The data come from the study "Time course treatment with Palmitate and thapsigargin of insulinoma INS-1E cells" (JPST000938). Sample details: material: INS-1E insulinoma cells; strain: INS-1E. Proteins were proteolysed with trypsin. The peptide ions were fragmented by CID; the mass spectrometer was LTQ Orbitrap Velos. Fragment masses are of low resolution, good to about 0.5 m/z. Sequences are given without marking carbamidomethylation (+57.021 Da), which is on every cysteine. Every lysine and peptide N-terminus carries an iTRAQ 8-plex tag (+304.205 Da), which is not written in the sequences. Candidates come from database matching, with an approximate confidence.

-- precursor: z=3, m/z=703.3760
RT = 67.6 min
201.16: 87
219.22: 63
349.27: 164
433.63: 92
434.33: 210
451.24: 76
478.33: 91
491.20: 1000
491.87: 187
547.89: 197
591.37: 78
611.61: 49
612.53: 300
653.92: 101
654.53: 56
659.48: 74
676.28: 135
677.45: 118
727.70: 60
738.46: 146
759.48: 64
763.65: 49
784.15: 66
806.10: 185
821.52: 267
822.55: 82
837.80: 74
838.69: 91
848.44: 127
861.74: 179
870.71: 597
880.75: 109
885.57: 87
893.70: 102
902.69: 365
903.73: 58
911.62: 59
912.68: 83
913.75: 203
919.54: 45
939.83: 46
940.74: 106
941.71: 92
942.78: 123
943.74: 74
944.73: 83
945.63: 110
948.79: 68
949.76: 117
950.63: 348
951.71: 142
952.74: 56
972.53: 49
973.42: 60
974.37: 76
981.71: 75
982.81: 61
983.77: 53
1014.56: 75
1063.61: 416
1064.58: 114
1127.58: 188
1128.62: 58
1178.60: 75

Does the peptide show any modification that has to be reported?
Yes. Modification(s): oxidation on M6.

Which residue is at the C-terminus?
Arginine, written R.

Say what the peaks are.
349.27 is y3 | 478.33 is y4 | 591.37 is y5 | 738.46 is y6 | 885.57 is y7 | 1014.56 is y8 | 1127.58 is y9 | 434.33 is b1 | 981.71 is b3 | 491.20 is b3^2+ | 547.89 is b4^2+ | 612.53 is b5^2+ | 759.48 is b7^2+ | 880.75 is b9^2+ | 1128.62 is y9 13C

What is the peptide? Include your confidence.
EKDIEM[Oxidation]FLESSR (confidence 99%)

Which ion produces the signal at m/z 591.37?
That peak, m/z 591.37, is y5: the last 5 residues (LESSR), charge 1+.

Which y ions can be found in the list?
y3, y4, y5, y6, y7, y8 and y9.

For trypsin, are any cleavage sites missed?
The missed-cleavage count is 1, with no cut after K2.